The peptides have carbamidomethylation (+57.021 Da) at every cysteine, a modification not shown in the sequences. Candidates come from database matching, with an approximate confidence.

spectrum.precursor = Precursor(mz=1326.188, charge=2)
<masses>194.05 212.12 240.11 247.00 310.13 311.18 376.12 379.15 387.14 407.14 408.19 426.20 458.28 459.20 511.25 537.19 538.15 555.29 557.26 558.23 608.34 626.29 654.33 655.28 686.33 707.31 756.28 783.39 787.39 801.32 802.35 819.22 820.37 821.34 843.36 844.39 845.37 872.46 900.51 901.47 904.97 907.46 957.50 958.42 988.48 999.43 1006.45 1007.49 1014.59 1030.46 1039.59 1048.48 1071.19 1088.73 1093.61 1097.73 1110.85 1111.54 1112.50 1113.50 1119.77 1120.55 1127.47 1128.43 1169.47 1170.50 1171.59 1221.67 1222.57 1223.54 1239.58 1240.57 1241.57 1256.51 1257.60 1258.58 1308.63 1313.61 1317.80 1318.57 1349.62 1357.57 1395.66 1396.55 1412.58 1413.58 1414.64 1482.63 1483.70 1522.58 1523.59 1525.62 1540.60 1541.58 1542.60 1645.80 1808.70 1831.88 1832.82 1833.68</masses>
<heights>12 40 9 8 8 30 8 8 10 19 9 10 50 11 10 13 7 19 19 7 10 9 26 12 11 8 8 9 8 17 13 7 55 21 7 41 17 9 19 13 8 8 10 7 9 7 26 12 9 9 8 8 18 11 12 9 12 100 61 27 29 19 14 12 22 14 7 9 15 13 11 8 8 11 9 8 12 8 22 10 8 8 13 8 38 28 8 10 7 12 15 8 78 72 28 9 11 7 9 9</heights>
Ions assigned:
194.05 → y2-H2O
212.12 → y2
311.18 → y3
458.28 → y4
459.20 → y4+i
511.25 → b5
557.26 → y5
558.23 → y5+i
608.34 → b6
686.33 → y6
787.39 → y7
820.37 → b8
821.34 → b8+i
844.39 → y8
845.37 → y8+i
907.46 → b9
957.50 → y9
958.42 → y9+i
988.48 → b10-H2O
1006.45 → b10
1007.49 → b10+i
1014.59 → y10
1071.19 → y21²⁺
1093.61 → y11-H2O
1097.73 → b22²⁺
1111.54 → y11
1112.50 → y11+i
1119.77 → y22²⁺
1169.47 → b11
1170.50 → b11+i
1221.67 → y12-H2O
1222.57 → y12-NH3
1223.54 → y12-NH3+i
1239.58 → y12
1240.57 → y12+i
1256.51 → b12
1257.60 → b12+i
1313.61 → b13
1395.66 → y14
1396.55 → y14+i
1412.58 → b14
1413.58 → b14+i
1482.63 → y15
1483.70 → y15+i
1522.58 → b15-H2O
1523.59 → b15-NH3
1540.60 → b15
1541.58 → b15+i
1645.80 → y16
1831.88 → y18
1832.82 → y18+i
Peptide: K[Label:13C(6)15N(2)]YGGPPPDSVYSGVQPGIGTEVFVGK[Label:13C(6)15N(2)] [99%]
Modifications: a heavy SILAC label on K1 and a heavy SILAC label on K26; Molecular formula: C109[13C]12H183N25[15N]4O37; Calculated mass: 2650.3614 Da; Bonds covered: 20 of 25; Protein match: Heterogeneous nuclear ribonucleoprotein R (HNRNPR, O43390); Protein's organism: Homo sapiens; Observed mass: 2650.361 Da

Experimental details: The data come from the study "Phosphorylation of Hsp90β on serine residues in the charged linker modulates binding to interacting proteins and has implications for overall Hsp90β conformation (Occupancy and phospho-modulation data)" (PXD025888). Source organism: Homo sapiens. Which instrument? Orbitrap Fusion. Low-resolution MS/MS; allow 0.5 m/z on fragment masses.